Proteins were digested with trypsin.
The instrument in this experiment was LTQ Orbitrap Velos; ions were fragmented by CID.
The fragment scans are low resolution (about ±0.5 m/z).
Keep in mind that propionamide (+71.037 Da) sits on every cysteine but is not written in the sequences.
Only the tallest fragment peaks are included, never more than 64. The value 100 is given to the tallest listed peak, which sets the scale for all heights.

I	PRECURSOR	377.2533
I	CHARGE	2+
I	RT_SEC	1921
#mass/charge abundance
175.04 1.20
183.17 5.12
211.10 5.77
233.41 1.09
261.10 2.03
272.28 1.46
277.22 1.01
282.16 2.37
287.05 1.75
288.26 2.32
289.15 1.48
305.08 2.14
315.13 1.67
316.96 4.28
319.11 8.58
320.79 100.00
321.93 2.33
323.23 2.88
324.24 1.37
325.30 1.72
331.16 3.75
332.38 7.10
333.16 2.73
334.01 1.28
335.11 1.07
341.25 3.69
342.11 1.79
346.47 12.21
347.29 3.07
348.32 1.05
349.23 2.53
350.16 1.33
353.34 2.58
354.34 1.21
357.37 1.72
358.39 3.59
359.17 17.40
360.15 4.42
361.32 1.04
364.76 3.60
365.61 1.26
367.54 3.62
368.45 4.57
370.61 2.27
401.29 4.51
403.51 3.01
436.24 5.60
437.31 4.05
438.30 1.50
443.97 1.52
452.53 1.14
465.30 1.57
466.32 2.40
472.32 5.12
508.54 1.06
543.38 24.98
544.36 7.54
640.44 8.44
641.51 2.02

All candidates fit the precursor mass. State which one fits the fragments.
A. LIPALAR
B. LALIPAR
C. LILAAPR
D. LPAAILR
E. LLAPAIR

Chosen: D (LPAAILR). Matching the b and y ions to the spectrum gives 6 for A, 4 for B, 4 for C, 12 for D and 6 for E.

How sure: probable
Competing matches: IPAAIIR (outside chance)
Peaks accounted for, taking the likeliest candidate: 320.79 = y6^2+ | 543.38 = y5 | 640.44 = y6 | 544.36 = y5 isotope | 211.10 = b2 | 183.17 = a2 | 472.32 = y4 | 401.29 = y3 | 353.34 = b4 | 466.32 = b5 | 282.16 = b3 | 288.26 = y2 | 641.51 = y6 isotope